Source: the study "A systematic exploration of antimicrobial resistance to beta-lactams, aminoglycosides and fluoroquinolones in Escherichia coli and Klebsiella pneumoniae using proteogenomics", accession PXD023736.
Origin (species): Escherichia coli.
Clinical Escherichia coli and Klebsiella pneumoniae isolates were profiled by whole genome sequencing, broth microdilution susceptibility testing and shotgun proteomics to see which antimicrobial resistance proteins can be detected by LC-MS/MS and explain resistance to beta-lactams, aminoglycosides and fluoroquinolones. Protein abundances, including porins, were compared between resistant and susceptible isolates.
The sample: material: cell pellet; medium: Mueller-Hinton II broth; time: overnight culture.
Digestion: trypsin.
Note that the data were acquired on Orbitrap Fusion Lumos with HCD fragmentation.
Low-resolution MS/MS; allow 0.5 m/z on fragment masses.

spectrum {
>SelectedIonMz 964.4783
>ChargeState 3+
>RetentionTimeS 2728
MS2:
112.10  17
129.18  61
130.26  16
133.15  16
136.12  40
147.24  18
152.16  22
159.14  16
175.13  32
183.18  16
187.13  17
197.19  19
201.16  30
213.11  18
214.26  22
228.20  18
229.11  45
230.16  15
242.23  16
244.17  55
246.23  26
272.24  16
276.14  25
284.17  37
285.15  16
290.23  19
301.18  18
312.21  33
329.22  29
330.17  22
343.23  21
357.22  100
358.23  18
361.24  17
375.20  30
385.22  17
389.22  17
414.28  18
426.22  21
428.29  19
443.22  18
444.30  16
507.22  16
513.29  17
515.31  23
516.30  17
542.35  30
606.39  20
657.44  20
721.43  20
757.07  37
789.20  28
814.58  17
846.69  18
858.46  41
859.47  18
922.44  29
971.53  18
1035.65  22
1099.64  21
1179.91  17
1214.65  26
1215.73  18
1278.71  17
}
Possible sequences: {"IDQLSSDVQTLNAKVDQLSNDVNAM[Oxidation]R at M+1": "moderate", "IDQLSSDVQTLN[Deamidated]AKVDQLSNDVNAM[Oxidation]R": "very low"}
Protein: Major outer membrane lipoprotein Lpp (lpp, P69778) | Position in protein: 27-52 | Measured neutral mass: 2890.413 Da (M+1 peak)
What each peak is under the best match:
175.13 → y1
197.19 → y3²⁺
201.16 → a2
229.11 → b2
329.22 → a3
357.22 → b3
358.23 → b3 M+1
361.24 → y6²⁺
375.20 → y3-H2O
507.22 → y4
606.39 → y5
721.43 → y6
789.20 → y14²⁺
858.46 → b8
859.47 → b8 M+1
922.44 → y8
1035.65 → y9
1278.71 → y11